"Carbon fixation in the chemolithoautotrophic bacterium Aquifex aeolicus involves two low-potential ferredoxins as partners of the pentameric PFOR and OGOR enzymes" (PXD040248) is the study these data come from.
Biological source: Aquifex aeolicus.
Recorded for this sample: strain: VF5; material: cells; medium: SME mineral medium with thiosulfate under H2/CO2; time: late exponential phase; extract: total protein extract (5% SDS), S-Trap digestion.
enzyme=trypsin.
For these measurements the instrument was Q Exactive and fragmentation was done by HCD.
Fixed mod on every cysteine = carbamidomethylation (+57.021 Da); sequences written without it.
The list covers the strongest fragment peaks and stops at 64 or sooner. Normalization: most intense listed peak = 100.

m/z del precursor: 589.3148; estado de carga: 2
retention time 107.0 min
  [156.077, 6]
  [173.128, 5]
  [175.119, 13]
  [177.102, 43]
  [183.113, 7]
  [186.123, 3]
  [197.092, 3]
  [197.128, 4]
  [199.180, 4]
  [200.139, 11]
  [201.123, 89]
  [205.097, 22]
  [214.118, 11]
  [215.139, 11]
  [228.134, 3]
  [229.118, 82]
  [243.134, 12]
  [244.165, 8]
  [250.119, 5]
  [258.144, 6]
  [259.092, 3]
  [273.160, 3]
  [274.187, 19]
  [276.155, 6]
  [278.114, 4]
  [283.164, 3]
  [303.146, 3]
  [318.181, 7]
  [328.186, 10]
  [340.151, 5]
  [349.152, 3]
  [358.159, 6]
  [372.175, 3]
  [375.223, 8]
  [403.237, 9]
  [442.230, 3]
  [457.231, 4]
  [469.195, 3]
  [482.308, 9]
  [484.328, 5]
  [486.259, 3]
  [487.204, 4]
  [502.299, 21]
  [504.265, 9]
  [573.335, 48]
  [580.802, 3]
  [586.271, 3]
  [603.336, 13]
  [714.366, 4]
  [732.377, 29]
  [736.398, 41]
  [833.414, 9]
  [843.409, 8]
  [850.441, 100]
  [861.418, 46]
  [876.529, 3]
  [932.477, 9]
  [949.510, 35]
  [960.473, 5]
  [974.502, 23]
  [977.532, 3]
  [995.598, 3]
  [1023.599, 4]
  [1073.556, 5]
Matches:
1. DLVNYAVEVR (high, 99%)
Mods: none | Elemental formula: C52H84N14O17 | Calculated mass: 1176.6139 Da | Mass error: +1.0 ppm | Bond coverage: 7 of 9 | Protein match: CRISPR type III-associated protein domain-containing protein (aq_381, O66702) | Location: 208-217 | Measured neutral mass: 1176.615 Da | Residues whose order the peaks leave open: D1-L2, V7-E8
Marked peaks:
y1	175.119
internal VN-CO	186.123
a2	201.123
internal VN	214.118
b2	229.118
internal NY-CO	250.119
y2	274.187
internal NY	278.114
b3	328.186
internal NYA	349.152
b4	442.230
y4	502.299
y5	573.335
p-NH3(2+)	580.802
y6	736.398
y7-NH3	833.414
y7	850.441
y8-NH3	932.477
y8	949.510
Likely interfering peptide: GFLEEVEVEK/2 at m/z 589.80, with b2 205.097, y2 276.155, b3 318.181, y3 375.223, y4 504.265, y5 603.336, y6 732.377, y7 861.418, y8 974.502